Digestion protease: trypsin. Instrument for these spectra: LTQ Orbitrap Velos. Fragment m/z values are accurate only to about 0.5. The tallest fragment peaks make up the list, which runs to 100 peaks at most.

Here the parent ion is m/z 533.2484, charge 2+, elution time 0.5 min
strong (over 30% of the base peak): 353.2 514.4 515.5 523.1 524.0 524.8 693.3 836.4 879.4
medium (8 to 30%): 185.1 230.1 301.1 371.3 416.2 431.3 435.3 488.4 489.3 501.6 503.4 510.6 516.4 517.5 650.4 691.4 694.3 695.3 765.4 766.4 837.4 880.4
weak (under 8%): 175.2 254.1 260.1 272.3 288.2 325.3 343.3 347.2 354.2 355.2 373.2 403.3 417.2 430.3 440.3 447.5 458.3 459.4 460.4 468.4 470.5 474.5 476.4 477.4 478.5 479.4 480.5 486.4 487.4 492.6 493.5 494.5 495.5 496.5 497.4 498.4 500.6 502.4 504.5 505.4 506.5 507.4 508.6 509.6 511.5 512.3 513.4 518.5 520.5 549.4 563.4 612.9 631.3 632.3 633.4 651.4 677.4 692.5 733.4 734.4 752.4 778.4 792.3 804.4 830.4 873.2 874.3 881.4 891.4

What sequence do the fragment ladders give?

Precursor (2+) at m/z 533.2484: neutral mass 1064.482 Da.

Starting from water plus a proton (19.018), the y series reads from the C-terminus:
y1 175.2: +156.2 = R
y2 288.2: +113.0 = L/I
y3 435.3: +147.1 = F
y4 563.4: +128.1 = K/Q
y5 650.4: +87.0 = S
y6 765.4: +115.0 = D
y7 836.4: +71.0 = A
Interval from the last y ion to the full peptide (MH+): 229.1 = a gap consistent with D + N, or K/Q + T

Reading the b ions from the N-terminus, with a proton (1.007) as the start:
b2 230.1: +229.1 = a gap consistent with D + N, or K/Q + T
b3 301.1: +71.0 = A
b4 416.2: +115.1 = D
b6 631.3: +215.1 = a gap consistent with K/Q + S, or N + T
b7 778.4: +147.1 = F
b8 891.4: +113.0 = L/I
The whole peptide (MH+ - H2O) lies 156.1 above the last b ion, matching R

Combined: (229.1 Da)ADS(K/Q)FLR. These steps give only the mass of each gap. Any L could be I.

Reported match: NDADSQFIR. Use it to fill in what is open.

ND weighs 229.070, for the gap of 229.1.
The whole peptide comes to 1064.489 Da, against 1064.482 measured.

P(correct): 0.99
Peak identities: y1+ = 175.2, b2+ = 230.1, y2+ = 288.2, b3+ = 301.1, b4+ = 416.2, y3+ = 435.3, y4+ = 563.4, b6+ = 631.3, y5-NH3+ = 633.4, y5+ = 650.4, y5+ isotope = 651.4, y6+ = 765.4, y6+ isotope = 766.4, b7+ = 778.4, y7+ = 836.4, y7+ isotope = 837.4, b8-NH3+ = 874.3, b8+ = 891.4